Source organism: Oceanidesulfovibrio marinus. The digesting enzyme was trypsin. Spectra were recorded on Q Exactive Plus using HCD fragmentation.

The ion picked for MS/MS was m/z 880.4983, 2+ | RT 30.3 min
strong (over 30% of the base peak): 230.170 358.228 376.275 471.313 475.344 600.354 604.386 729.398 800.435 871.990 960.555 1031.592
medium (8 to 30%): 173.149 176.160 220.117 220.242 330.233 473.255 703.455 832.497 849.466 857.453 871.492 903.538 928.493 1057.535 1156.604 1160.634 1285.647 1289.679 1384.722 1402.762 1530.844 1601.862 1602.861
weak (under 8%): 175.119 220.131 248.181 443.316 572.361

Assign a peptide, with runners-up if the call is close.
{"(tmt)-QLEEAGAEVEVK(tmt)": "almost certain"}

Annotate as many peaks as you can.
230.170 (intact tag), 330.233 (a1), 358.228 (b1), 376.275 (y1), 443.316 (a2), 471.313 (b2), 475.344 (y2), 572.361 (a3), 600.354 (b3), 604.386 (y3), 703.455 (y4), 729.398 (b4), 800.435 (b5), 832.497 (y5), 857.453 (b6), 871.492 (prec-H2O(2+)), 871.990 (prec-H2O(2+) M+1), 903.538 (y6), 928.493 (b7), 960.555 (y7), 1031.592 (y8), 1057.535 (b8), 1156.604 (b9), 1160.634 (y9), 1285.647 (b10), 1289.679 (y10), 1384.722 (b11), 1402.762 (y11)

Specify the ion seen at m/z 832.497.
Assignment for m/z 832.497: y5, i.e. the last 5 residues (EVEVK), charge 1+.

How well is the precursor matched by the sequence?
The m/z should be 880.4957 in theory, so the error is +2.9 ppm.

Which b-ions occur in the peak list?
b1, b2, b3, b4, b5, b6, b7, b8, b9, b10 and b11.